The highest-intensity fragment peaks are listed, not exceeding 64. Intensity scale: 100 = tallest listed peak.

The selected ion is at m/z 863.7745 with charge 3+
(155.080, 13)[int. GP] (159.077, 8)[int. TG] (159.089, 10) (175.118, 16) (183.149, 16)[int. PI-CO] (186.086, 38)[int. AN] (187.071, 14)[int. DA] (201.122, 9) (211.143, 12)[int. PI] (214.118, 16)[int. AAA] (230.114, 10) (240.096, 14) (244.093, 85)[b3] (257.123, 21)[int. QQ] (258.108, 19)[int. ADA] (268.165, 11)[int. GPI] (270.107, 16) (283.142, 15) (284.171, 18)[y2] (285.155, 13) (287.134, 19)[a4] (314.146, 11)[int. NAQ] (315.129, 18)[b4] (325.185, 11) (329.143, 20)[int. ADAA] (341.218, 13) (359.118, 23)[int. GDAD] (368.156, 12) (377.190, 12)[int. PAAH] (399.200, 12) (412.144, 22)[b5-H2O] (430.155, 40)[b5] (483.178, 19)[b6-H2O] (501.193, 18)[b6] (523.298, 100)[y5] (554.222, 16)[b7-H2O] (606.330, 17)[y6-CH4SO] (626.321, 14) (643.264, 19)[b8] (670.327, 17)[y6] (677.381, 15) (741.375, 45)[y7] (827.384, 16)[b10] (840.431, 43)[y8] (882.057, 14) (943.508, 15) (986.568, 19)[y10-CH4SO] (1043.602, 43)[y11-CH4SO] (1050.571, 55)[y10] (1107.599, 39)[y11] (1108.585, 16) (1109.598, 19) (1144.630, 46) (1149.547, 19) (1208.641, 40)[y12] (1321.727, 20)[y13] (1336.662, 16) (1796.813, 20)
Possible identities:
  AGDADAAALANAQQLTGPIVAM[Oxidation]PAAHK (99%)
Modifications: oxidation on M22
Elemental formula: C110H181N33O37S
Calculated mass: 2588.3017 Da
Share of listed intensity explained: 74%
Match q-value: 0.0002
Neutral mass: 2588.302 Da

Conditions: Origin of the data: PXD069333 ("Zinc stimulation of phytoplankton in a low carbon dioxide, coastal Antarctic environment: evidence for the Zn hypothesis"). Conditions of this sample: organism: marine phytoplankton community (marine metagenome); material: seawater particulate biomass on GFF filter; setting: coastal Antarctic surface ocean, shipboard incubation. Proteins were digested with trypsin. Data acquired on Orbitrap Fusion.